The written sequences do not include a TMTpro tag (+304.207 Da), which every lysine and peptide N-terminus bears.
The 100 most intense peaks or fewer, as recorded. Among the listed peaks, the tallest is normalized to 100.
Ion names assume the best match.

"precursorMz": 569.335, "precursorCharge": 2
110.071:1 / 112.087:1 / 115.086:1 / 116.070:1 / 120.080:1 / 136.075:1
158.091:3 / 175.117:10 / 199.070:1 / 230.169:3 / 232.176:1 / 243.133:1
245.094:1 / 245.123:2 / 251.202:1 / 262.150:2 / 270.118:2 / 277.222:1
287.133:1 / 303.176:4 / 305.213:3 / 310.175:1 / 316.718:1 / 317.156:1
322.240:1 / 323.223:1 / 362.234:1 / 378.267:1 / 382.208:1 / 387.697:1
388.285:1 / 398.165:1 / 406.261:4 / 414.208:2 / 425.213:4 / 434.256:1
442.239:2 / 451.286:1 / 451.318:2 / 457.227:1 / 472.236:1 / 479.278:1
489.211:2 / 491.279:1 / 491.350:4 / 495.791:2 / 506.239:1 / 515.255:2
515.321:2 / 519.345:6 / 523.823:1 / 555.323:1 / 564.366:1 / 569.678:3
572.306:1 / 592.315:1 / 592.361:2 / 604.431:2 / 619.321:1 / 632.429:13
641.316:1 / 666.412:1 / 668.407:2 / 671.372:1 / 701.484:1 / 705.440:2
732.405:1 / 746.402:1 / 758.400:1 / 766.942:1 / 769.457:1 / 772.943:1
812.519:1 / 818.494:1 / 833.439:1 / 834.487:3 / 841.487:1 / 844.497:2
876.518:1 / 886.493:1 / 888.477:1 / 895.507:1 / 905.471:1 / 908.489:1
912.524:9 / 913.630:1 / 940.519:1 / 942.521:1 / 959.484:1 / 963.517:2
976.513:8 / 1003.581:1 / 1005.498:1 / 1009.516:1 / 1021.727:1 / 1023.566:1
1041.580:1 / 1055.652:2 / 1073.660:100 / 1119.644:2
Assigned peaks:
175.117 y1
262.150 y2
506.239 y4
619.321 y5
732.405 y6
406.261 b1
519.345 b2
632.429 b3
876.518 b5
158.091 y1-NH3
245.123 y2-NH3
442.239 y4-CH4SO
489.211 y4-NH3
555.323 y5-CH4SO
668.407 y6-CH4SO
812.519 b5-CH4SO
378.267 a1
491.350 a2
604.431 a3
112.087 imm. R-NH3
305.213 intact tag
Match: TILPM[Oxidation]SR
Reliability: 99%
Modifications: oxidation on M5
Formula: C43[13C]7H89N11[15N]2O14S
Monoisotopic mass: 1136.6548 Da
Explained intensity: 23%
Organism: Mus musculus
Order not shown by the fragments: P4-M5

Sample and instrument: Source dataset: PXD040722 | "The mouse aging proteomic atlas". Source species: Mus musculus. Recorded for this sample: strain: C57BL/6J; genotype: wild type; mixed in run: ages 6, 15, 24 and 30 months. The protease here was trypsin. Instrument | Orbitrap Fusion Lumos.